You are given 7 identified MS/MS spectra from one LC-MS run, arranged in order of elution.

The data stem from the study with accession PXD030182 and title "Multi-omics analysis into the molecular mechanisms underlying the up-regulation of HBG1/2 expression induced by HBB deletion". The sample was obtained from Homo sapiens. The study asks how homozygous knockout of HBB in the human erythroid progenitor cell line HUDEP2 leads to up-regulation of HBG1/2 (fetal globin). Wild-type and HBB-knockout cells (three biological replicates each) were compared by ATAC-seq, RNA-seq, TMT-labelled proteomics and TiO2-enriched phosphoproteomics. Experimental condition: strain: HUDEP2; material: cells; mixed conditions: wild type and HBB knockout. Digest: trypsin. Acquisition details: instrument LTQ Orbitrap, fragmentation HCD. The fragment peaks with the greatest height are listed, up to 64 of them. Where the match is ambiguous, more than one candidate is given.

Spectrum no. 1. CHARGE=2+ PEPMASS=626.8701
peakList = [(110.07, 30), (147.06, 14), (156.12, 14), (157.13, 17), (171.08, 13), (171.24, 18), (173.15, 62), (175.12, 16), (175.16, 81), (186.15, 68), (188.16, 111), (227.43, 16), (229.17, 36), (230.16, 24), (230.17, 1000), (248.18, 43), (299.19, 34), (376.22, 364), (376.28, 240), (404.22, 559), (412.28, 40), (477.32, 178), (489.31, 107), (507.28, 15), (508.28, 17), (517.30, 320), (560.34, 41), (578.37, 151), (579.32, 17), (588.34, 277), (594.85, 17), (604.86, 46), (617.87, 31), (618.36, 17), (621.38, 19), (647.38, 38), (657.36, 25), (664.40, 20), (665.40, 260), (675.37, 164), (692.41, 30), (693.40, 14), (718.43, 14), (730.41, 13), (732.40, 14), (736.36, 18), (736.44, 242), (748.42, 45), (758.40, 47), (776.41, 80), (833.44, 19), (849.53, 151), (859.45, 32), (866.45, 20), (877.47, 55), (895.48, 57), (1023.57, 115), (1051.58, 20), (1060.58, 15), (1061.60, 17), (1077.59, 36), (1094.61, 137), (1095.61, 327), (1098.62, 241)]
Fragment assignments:
ion	m/z
y1	376.28
y2	477.32
y3	578.37
y4	665.40
y5	736.44
y6	849.53
b1	404.22
b2	517.30
b3	588.34
b4	675.37
b5	776.41
b6	877.47
y5-H2O	718.43
b4-H2O	657.36
b5-H2O	758.40
b6-H2O	859.45
a1	376.22
a2	489.31
a3	560.34
a5	748.42
p-H2O²⁺	617.87
p-NH3²⁺	618.36
intact tag	230.17
Leading candidate: [+229.1629]-C[+71.0371]LASTTK[+229.1629]
Assignment confidence: 90%
Measured neutral mass: 1251.726 Da

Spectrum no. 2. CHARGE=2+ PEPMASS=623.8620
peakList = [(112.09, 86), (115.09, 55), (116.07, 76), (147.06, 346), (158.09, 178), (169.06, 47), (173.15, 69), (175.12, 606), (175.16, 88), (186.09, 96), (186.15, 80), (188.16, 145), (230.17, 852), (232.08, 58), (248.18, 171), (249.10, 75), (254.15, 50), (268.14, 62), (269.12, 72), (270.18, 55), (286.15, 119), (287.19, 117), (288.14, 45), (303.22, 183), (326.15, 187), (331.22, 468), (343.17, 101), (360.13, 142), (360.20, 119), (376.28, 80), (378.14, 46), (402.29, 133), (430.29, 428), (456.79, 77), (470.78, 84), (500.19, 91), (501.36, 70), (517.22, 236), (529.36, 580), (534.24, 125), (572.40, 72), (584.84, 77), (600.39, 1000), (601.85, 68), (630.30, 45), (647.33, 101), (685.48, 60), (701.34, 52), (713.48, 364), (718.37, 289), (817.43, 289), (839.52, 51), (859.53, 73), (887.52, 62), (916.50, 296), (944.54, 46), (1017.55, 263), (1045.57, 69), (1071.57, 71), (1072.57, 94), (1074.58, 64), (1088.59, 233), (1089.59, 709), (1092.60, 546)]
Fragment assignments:
ion	m/z
y1	175.12
y3	360.20
y4	534.24
y5	647.33
y6	718.37
y7	817.43
y8	916.50
b1	331.22
b2	430.29
b3	529.36
b4	600.39
b5	713.48
b6	887.52
b7	944.54
y1-NH3	158.09
y2-NH3	286.15
y3-NH3	343.17
y4-NH3	517.22
y5-NH3	630.30
y6-NH3	701.34
a1	303.22
a2	402.29
a3	501.36
a4	572.40
a5	685.48
a6	859.53
internal GQ	186.09
internal C[+71.0371]G	232.08
internal VVA	270.18
internal LC[+71.0371]	288.14
internal C[+71.0371]GQ	360.13
immonium R-NH3	112.09
intact tag	230.17
Leading candidate: [+229.1629]-TVVALC[+71.0371]GQR
Assignment confidence: 90%
Measured neutral mass: 1245.709 Da

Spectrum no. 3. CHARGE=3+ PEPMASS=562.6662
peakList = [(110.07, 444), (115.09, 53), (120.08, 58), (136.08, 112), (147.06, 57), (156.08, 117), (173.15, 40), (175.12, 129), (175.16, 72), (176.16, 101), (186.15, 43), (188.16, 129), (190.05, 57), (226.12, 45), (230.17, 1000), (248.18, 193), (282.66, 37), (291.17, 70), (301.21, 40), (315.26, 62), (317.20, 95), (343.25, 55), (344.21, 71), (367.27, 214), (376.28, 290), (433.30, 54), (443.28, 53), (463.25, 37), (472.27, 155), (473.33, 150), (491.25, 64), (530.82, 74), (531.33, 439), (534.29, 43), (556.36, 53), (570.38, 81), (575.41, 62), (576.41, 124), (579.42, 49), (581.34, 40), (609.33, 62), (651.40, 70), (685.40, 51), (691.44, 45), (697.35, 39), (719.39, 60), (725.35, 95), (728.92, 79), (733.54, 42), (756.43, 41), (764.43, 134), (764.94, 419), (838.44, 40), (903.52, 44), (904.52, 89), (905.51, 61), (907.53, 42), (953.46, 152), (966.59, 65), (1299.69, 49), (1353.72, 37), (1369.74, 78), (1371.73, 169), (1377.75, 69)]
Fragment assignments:
ion	m/z
y1	376.28
y2	733.54
y2²⁺	367.27
y7²⁺	685.40
b1	317.20
b2	491.25
b4	725.35
b5	838.44
b6	953.46
a2	463.25
a3	534.29
a4	697.35
immonium Y	136.08
intact tag	230.17
Leading candidate: [+229.1629]-SC[+71.0371]AYLDK[+229.1629]K[+229.1629]
Assignment confidence: 90%
Measured neutral mass: 1684.977 Da

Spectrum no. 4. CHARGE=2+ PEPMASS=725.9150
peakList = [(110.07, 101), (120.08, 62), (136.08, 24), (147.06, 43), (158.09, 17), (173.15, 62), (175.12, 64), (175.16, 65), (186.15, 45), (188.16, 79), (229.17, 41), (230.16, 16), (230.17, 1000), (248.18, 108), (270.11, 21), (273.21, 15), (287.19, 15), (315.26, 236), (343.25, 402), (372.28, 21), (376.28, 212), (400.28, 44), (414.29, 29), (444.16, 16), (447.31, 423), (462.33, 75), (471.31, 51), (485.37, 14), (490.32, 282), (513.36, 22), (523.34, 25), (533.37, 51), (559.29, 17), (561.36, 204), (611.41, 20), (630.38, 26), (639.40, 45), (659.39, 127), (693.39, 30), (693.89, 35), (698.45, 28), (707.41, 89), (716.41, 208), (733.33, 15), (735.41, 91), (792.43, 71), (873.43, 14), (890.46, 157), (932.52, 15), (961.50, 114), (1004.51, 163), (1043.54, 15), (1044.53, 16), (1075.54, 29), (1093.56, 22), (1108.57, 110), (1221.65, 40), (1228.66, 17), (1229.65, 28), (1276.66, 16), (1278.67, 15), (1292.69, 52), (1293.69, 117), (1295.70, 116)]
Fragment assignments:
ion	m/z
y1	376.28
y2	447.31
y4	659.39
y5	716.41
y6	890.46
y7	961.50
y8	1108.57
b1	343.25
b2	490.32
b3	561.36
b4	735.41
b5	792.43
b7	1004.51
b8	1075.54
y6-NH3	873.43
a1	315.26
a2	462.33
a3	533.37
a4	707.41
internal GPD	270.11
internal C[+71.0371]GPD	444.16
immonium F	120.08
intact tag	230.17
Leading candidate: [+229.1629]-LFAC[+71.0371]GPDAK[+229.1629]
Assignment confidence: 90%
Measured neutral mass: 1449.815 Da

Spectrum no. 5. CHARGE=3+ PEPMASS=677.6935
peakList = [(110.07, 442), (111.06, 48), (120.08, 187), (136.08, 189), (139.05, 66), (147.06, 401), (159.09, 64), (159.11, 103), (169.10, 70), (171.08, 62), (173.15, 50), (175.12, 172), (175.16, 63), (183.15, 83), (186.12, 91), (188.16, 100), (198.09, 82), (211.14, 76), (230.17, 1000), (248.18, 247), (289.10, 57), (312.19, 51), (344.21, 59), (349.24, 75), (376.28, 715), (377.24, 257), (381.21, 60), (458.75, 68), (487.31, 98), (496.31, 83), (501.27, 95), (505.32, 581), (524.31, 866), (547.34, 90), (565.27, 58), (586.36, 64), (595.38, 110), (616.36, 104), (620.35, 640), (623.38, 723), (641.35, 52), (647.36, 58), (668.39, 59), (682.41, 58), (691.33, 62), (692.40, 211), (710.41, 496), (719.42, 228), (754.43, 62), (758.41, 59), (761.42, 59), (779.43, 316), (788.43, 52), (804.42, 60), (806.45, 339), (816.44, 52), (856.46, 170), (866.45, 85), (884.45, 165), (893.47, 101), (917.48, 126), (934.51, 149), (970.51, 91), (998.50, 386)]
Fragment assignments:
ion	m/z
y1	376.28
y2	505.32
y3	620.35
y4	719.42
y5	806.45
y6	934.51
b1	377.24
b2	524.31
b3	623.38
b4	710.41
b5	884.45
b6	998.50
y2-H2O	487.31
y5-H2O	788.43
y6-NH3	917.48
y6-H2O²⁺	458.75
b4-H2O	692.40
b5-H2O	866.45
a1	349.24
a2	496.31
a3	595.38
a4	682.41
a5	856.46
a6	970.51
internal C[+71.0371]N	289.10
immonium F	120.08
intact tag	230.17
Leading candidate: [+229.1629]-FFVSC[+71.0371]NVQSVDEK[+229.1629]
Assignment confidence: 90%
Measured neutral mass: 2030.059 Da

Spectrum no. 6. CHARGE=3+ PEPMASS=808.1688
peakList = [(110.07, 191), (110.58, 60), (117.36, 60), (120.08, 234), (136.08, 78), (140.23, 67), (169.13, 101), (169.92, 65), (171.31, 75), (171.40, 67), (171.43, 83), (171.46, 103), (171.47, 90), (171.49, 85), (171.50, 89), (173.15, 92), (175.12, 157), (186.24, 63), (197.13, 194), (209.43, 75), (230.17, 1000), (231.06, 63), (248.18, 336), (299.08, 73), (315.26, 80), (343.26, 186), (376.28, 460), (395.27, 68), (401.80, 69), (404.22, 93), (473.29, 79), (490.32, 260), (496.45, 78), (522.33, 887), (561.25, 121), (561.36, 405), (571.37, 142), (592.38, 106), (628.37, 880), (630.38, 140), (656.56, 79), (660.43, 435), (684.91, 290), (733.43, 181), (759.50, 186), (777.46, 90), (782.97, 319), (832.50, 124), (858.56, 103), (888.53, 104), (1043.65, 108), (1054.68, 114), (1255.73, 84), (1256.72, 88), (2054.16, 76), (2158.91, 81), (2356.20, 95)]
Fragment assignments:
ion	m/z
y1	376.28
y2	490.32
y3	561.36
y4	660.43
y5	759.50
y6	858.56
y8	1054.68
b1	343.26
b3	571.37
b5	1043.65
b5²⁺	522.33
b7	1255.73
b7²⁺	628.37
b8²⁺	684.91
b9²⁺	733.43
b10²⁺	782.97
b11²⁺	832.50
y2-NH3	473.29
a1	315.26
internal PV-CO	169.13
internal PV	197.13
internal PVVV	395.27
intact tag	230.17
b7 isotope	1256.72
Leading candidate: [TMT6plex]-LLDK[TMT6plex]DPDLPVVVVANK[TMT6plex]
Assignment confidence: 99%
Modifications: a TMT 6/10/11-plex tag on the N-terminus, a TMT 6/10/11-plex tag on K4 and a TMT 6/10/11-plex tag on K16; Share of listed intensity explained: 67%; Measured neutral mass: 2421.485 Da

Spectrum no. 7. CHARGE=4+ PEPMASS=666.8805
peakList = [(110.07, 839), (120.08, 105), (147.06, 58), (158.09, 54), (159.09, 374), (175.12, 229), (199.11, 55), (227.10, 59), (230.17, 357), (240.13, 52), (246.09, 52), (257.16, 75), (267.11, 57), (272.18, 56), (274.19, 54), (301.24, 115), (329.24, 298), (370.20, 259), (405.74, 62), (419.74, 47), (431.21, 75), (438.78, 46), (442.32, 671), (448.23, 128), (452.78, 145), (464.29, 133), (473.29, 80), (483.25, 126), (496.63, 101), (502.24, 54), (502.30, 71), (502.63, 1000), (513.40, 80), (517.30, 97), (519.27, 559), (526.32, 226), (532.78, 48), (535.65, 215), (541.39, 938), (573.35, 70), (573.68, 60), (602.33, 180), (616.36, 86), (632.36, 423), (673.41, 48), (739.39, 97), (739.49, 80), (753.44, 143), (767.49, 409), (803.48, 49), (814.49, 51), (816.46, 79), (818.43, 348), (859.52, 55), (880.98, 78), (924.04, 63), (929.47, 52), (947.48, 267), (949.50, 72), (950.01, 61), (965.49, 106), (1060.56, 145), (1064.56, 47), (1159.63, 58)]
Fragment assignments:
ion	m/z
y1	175.12
y2	274.19
y3	448.23
y4	519.27
y5	632.36
y6	818.43
y7	947.48
y8	1060.56
y9	1159.63
y11²⁺	816.46
y12²⁺	880.98
b1	329.24
b2	442.32
b3	541.39
b5	767.49
b6²⁺	452.78
b7²⁺	517.30
b8³⁺	464.29
b9²⁺	753.44
b9³⁺	502.63
b10³⁺	535.65
b11²⁺	859.52
b12²⁺	924.04
b12³⁺	616.36
y1-NH3	158.09
y2-NH3	257.16
y3-NH3	431.21
y4-NH3	502.24
y7-H2O	929.47
a1	301.24
a3	513.40
a5	739.49
internal PE-CO	199.11
internal PE	227.10
internal AC[+71.0371]	246.09
internal EH	267.11
internal K[+229.1629]D	473.29
internal EK[+229.1629]D	602.33
internal HEK[+229.1629]D	739.39
internal PEHEK[+229.1629]D	965.49
immonium H	110.07
immonium W	159.09
intact tag	230.17
Leading candidate: [+229.1629]-VLVPEHEK[+229.1629]DVLEWIAC[+71.0371]VR
Assignment confidence: 90%
Measured neutral mass: 2663.493 Da